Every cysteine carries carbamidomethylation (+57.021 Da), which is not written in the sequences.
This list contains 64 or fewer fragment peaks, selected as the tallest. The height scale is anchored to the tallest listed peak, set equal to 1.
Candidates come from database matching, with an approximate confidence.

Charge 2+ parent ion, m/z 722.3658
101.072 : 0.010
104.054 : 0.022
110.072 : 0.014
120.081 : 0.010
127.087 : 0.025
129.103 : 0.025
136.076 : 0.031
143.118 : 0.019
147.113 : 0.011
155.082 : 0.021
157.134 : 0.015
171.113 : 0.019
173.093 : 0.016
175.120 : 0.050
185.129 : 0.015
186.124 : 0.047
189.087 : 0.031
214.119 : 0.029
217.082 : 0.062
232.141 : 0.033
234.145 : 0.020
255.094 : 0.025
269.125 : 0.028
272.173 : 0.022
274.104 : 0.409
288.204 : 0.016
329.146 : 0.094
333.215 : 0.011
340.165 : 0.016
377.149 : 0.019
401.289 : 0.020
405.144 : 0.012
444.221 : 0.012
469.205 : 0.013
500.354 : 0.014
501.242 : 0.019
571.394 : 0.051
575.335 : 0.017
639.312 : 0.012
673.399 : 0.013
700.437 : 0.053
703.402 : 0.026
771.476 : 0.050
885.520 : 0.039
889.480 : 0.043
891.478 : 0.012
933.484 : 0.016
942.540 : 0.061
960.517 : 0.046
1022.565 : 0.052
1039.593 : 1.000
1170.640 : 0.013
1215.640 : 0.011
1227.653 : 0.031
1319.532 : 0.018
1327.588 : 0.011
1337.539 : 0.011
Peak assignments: 175.120 y1 +R | 288.204 y2 +L | 401.289 y3 +I | 500.354 y4 +V | 571.394 y5 +A | 700.437 y6 +E | 771.476 y7 +A | 885.520 y8 +N | 942.540 y9 +G | 1039.593 y10 +P | 1170.640 y11 +M | 1227.653 y12 +G | 217.082 b2 +SE | 274.104 b3 +G | 405.144 b4 +M | 1022.565 y10-NH3 | 189.087 a2 | 377.149 a4 | 127.087 internal-PG-CO | 143.118 internal-AV-CO | 155.082 internal-PG | 171.113 internal-AV | 269.125 internal-PGN | 340.165 internal-PGNA | 469.205 internal-PGNAE | 104.054 imm M
Top hit: SEGMPGNAEAVILR
Certainty: 0.99
Modified residues: none
Formula: C60H102N18O21S
Calculated monoisotopic mass: 1442.7188 Da
Explained intensity: 76%
Precursor neutral mass: 1442.717 Da

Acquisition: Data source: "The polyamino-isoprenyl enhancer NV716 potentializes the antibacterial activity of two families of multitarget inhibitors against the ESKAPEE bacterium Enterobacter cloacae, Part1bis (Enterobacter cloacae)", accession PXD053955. Sampled organism(s): Enterobacter cloacae. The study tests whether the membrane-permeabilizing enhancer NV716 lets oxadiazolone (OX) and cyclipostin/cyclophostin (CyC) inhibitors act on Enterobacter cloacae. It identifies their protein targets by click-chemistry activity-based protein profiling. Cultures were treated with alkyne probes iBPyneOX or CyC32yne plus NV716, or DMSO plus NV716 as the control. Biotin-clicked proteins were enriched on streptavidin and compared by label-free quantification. Sample conditions: strain: ATCC 23355; material: cell lysate; extract: streptavidin enrichment of click-labelled proteins. Digestion of the proteins employed trypsin. Which instrument? Q Exactive Plus. These are deconvoluted peaks, so an ion of higher charge, the precursor included, can appear at its 1+ m/z.